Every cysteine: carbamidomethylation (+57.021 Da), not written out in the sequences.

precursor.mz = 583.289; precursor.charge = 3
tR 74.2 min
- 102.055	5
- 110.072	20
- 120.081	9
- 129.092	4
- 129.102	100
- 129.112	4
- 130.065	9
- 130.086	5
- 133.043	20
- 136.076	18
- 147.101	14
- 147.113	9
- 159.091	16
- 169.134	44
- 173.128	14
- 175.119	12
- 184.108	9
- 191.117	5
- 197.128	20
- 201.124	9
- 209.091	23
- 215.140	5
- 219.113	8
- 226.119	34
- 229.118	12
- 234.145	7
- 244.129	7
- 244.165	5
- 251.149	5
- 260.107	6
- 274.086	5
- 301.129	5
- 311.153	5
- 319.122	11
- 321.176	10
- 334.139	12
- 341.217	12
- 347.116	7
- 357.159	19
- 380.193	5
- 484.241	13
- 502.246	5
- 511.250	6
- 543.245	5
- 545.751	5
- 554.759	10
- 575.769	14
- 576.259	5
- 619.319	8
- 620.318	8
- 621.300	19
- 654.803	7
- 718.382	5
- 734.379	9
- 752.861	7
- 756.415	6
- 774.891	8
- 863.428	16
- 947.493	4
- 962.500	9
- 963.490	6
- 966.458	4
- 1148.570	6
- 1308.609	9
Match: DKPVCWVELHYSSK
Confidence in the match: 0.99
Elemental formula: C79H118N20O23S
Monoisotopic mass: 1746.8399 Da
Matched intensity: 51%
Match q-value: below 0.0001
Protein: Uncharacterized protein (CHLRE_09g400300v5, A0A2K3DCV9)
Taxon: Chlamydomonas reinhardtii
Neutral mass: 1746.845 Da
Residues whose order the peaks leave open: D1-K2, P3-V4
Peak annotations: y1 at 147.113 | y2 at 234.145 | y3 at 321.176 | y4 at 484.241 | y5 at 621.300 | y5(2+) at 311.153 | y6 at 734.379 | y7 at 863.428 | y8 at 962.500 | y9 at 1148.570 | y10 at 1308.609 | y10(2+) at 654.803 | y12(2+) at 752.861 | y12(3+) at 502.246 | b2 at 244.129 | y1-H2O at 129.102 | y1-NH3 at 130.086 | b2-H2O at 226.119 | int(PVC) at 357.159 | int(ELH) at 380.193 | imm(E) at 102.055 | imm(H) at 110.072 | imm(C(cam)) at 133.043 | imm(Y) at 136.076 | imm(W) at 159.091

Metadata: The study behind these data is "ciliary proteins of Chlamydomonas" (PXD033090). Material from Chlamydomonas reinhardtii was analysed. Recorded for this sample: strain: 21gr (CC-1690, mt+); genotype: wild type; material: cilia. Digest: trypsin. For these measurements the instrument was Q Exactive HF and fragmentation was done by HCD.